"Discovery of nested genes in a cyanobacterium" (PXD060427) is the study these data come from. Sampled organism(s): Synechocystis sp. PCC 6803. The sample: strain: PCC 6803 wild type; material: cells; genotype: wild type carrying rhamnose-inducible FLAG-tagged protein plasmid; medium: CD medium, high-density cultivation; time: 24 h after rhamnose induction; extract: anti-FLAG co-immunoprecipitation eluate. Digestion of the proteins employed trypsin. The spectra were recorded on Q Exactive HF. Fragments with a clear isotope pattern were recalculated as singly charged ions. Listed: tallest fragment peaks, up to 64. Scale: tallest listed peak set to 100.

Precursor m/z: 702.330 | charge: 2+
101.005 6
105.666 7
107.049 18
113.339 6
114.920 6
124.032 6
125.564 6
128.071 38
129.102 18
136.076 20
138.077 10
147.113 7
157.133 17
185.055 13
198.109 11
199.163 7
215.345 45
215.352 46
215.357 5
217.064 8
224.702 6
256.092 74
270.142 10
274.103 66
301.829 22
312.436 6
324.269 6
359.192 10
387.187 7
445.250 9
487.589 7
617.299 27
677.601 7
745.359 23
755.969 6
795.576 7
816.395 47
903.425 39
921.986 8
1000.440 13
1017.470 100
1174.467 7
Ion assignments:
mz,ion
445.250,y4
617.299,y6
745.359,y7
816.395,y8
903.425,y9
1017.470,y10
274.103,b3
387.187,b4
1000.440,y10-NH3
185.055,b2-H2O
256.092,b3-H2O
359.192,a4
Possible peptides: {"DSAINSAQGDAQAR": 0.99}
Mods: none | Chemical formula: C54H90N20O24 | Matched intensity: 53% | Species: Synechocystis sp. | Residues whose order the peaks leave open: D1-A3, G9-D10, A11-R14